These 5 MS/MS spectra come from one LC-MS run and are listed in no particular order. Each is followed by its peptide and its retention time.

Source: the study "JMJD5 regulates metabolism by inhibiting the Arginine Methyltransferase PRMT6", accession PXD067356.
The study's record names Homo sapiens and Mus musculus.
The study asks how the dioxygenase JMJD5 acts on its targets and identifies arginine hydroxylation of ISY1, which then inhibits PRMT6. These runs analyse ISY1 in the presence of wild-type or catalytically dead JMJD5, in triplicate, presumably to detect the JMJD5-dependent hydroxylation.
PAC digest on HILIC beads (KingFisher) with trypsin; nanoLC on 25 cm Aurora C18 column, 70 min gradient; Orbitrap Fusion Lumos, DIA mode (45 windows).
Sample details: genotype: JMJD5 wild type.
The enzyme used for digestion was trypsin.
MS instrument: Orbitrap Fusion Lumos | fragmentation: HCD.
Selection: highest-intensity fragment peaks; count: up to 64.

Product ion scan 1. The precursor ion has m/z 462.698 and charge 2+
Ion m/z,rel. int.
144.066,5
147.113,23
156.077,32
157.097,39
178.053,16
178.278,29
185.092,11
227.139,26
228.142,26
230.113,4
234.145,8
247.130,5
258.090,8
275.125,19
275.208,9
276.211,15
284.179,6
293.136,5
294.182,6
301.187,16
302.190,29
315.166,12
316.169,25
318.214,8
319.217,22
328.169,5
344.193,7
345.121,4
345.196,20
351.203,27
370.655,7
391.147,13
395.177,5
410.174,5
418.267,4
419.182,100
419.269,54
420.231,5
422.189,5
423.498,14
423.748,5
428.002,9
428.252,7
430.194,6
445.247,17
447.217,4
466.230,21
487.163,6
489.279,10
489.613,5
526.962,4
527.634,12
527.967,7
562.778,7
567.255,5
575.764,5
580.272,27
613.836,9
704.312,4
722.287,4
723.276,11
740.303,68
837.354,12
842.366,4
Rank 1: SPC[Carbamidomethyl]NN[Deamidated]GFK [0.99]
Fragment assignments: 147.113 = y1 | 294.182 = y2 | 351.203 = y3 | 466.230 = y4 | 580.272 = y5 | 740.303 = y6 | 370.655 = y6²⁺ | 837.354 = y7 | 419.182 = y7²⁺ | 185.092 = b2 | 345.121 = b3 | 723.276 = y6-NH3 | 157.097 = a2 | 487.163 = PC[Carbamidomethyl]NN[Deamidated] internal
tR = 13.5 min

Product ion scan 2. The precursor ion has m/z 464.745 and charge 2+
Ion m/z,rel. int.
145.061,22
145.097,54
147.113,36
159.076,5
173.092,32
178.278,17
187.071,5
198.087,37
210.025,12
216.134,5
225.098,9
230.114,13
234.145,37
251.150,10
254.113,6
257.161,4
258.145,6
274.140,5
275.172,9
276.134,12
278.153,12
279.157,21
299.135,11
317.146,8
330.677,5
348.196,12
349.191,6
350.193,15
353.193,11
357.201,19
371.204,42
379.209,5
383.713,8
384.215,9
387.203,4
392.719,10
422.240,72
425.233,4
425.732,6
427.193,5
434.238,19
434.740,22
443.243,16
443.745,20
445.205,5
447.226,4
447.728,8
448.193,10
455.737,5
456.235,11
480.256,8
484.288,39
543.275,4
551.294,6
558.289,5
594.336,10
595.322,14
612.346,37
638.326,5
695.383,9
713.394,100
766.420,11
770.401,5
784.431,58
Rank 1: [Carbamyl]-TATQLHSK [0.90]
Fragment assignments: 147.113 = y1 | 234.145 = y2 | 371.204 = y3 | 484.288 = y4 | 612.346 = y5 | 713.394 = y6 | 357.201 = y6²⁺ | 784.431 = y7 | 392.719 = y7²⁺ | 145.061 = b1 | 317.146 = b3 | 445.205 = b4 | 558.289 = b5 | 216.134 = y2-H2O | 353.193 = y3-H2O | 594.336 = y5-H2O | 595.322 = y5-NH3 | 695.383 = y6-H2O | 348.196 = y6-H2O²⁺ | 766.420 = y7-H2O | 383.713 = y7-H2O²⁺ | 198.087 = b2-H2O | 299.135 = b3-H2O | 427.193 = b4-H2O | 455.737 = prec-H2O²⁺ | 456.235 = prec-NH3²⁺ | 145.097 = AT-CO internal | 173.092 = AT internal | 225.098 = HS internal | 230.114 = TQ internal | 251.150 = LH internal | 379.209 = QLH internal | 480.256 = TQLH internal
tR = 11.7 min

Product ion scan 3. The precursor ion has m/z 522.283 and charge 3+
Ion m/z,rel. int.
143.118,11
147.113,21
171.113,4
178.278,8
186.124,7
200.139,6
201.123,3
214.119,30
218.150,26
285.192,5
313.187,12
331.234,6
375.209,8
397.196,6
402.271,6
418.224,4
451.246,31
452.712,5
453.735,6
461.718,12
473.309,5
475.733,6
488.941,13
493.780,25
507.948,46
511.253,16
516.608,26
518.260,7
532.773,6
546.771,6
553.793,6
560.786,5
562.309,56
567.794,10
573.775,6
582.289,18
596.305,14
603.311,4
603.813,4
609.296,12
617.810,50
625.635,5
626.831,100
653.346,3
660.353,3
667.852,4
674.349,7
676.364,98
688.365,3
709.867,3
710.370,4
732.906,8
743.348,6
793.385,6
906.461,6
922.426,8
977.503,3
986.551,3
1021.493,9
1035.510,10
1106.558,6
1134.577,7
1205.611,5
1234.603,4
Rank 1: [Carbamyl]-GLVEHGRNWAAIAK [0.85]
Fragment assignments: 147.113 = y1 | 218.150 = y2 | 331.234 = y3 | 402.271 = y4 | 473.309 = y5 | 986.551 = y9 | 493.780 = y9²⁺ | 562.309 = y10²⁺ | 626.831 = y11²⁺ | 418.224 = y11³⁺ | 676.364 = y12²⁺ | 451.246 = y12³⁺ | 732.906 = y13²⁺ | 488.941 = y13³⁺ | 214.119 = b2 | 313.187 = b3 | 906.461 = b8 | 453.735 = b8²⁺ | 546.771 = b9²⁺ | 582.289 = b10²⁺ | 1234.603 = b11 | 617.810 = b11²⁺ | 674.349 = b12²⁺ | 709.867 = b13²⁺ | 200.139 = y2-H2O | 201.123 = y2-NH3 | 553.793 = y10-NH3²⁺ | 667.852 = y12-NH3²⁺ | 573.775 = b10-NH3²⁺ | 609.296 = b11-NH3²⁺ | 186.124 = a2 | 285.192 = a3 | 516.608 = prec-NH3³⁺ | 710.370 = b13²⁺ M+1
tR = 33.8 min

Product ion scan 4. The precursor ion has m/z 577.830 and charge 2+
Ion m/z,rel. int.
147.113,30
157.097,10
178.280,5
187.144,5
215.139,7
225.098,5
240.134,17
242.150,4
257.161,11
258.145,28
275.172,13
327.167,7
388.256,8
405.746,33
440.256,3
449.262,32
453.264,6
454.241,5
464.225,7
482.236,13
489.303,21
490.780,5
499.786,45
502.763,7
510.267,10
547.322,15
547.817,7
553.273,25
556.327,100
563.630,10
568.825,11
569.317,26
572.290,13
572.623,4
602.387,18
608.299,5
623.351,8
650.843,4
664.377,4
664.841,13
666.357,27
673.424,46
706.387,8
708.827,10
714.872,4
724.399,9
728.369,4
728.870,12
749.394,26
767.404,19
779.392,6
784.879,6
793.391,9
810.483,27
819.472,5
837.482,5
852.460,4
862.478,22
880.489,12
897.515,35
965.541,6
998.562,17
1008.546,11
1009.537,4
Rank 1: [Carbamyl]-LTSHAITLQK [0.90]
Fragment assignments: 147.113 = y1 | 275.172 = y2 | 388.256 = y3 | 489.303 = y4 | 602.387 = y5 | 673.424 = y6 | 810.483 = y7 | 405.746 = y7²⁺ | 897.515 = y8 | 449.262 = y8²⁺ | 998.562 = y9 | 499.786 = y9²⁺ | 157.097 = b1 | 258.145 = b2 | 482.236 = b4 | 553.273 = b5 | 666.357 = b6 | 767.404 = b7 | 880.489 = b8 | 1008.546 = b9 | 257.161 = y2-H2O | 440.256 = y8-H2O²⁺ | 490.780 = y9-H2O²⁺ | 240.134 = b2-H2O | 327.167 = b3-H2O | 464.225 = b4-H2O | 749.394 = b7-H2O | 862.478 = b8-H2O | 454.241 = a4 | 568.825 = prec-H2O²⁺ | 569.317 = prec-NH3²⁺ | 187.144 = IT-CO internal | 215.139 = IT internal | 225.098 = SH internal | 242.150 = LQ internal
tR = 33.3 min

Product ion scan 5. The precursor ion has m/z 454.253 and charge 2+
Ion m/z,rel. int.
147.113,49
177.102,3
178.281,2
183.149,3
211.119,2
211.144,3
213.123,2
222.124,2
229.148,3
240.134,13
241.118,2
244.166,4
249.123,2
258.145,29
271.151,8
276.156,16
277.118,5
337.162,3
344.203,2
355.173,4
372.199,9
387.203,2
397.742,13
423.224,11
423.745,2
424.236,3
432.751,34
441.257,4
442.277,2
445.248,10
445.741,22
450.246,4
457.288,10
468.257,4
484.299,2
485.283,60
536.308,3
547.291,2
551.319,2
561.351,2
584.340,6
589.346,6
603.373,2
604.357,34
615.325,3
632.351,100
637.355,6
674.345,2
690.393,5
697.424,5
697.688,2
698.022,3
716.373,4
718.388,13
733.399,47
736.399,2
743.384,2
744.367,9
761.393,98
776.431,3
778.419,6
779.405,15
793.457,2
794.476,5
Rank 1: [Carbamyl]-ARTLFEK [0.90]
Fragment assignments: 147.113 = y1 | 276.156 = y2 | 423.224 = y3 | 536.308 = y4 | 637.355 = y5 | 793.457 = y6 | 271.151 = b2 | 372.199 = b3 | 485.283 = b4 | 632.351 = b5 | 761.393 = b6 | 258.145 = y2-H2O | 776.431 = y6-NH3 | 355.173 = b3-NH3 | 468.257 = b4-NH3 | 615.325 = b5-NH3 | 743.384 = b6-H2O | 744.367 = b6-NH3 | 344.203 = a3 | 457.288 = a4 | 604.357 = a5 | 733.399 = a6 | 445.248 = prec-H2O²⁺ | 445.741 = prec-NH3²⁺ | 249.123 = FE-CO internal | 277.118 = FE internal
tR = 29.2 min